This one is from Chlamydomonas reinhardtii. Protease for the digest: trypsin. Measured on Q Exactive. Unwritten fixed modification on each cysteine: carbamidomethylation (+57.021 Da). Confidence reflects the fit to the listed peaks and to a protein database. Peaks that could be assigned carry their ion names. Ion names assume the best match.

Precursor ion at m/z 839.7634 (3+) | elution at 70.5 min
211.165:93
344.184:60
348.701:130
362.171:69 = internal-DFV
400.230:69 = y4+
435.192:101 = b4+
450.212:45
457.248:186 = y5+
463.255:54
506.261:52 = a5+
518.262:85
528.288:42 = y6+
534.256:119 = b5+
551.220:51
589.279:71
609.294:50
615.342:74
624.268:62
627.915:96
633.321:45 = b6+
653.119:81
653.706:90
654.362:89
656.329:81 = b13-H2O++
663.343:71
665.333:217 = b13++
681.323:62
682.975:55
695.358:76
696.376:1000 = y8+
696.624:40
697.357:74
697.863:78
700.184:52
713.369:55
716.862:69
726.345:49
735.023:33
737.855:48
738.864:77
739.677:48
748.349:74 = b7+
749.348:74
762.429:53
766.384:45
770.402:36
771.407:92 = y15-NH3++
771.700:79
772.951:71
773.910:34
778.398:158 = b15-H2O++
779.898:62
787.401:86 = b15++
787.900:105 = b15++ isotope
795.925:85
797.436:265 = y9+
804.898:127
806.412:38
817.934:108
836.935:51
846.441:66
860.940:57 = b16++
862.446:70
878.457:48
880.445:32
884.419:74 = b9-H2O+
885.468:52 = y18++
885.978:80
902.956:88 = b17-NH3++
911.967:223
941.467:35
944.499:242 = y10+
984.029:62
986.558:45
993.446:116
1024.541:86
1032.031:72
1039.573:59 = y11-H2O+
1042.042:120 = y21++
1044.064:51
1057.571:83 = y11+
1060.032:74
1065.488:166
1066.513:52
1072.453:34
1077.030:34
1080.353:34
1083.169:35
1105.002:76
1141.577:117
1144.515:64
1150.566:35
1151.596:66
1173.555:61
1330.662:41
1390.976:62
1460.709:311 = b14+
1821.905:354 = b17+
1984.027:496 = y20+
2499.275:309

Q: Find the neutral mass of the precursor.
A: 2516.268 Da, where the mass equals 3 times (m/z − 1.00728).

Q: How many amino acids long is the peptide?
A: 25 residues.

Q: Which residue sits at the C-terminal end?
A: The residue is arginine (R).

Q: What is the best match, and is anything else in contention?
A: ATDFVVDGPGKLEMIFTPAAGGAPR (99%)

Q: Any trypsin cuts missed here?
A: No cut occurred after K11, so the count is 1.

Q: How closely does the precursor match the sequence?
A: Error -2.0 ppm vs. calculated m/z 839.7651.

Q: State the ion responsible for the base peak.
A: The peak at m/z 696.376 comes from y8+, that is, the last 8 residues (PAAGGAPR), charge 1+.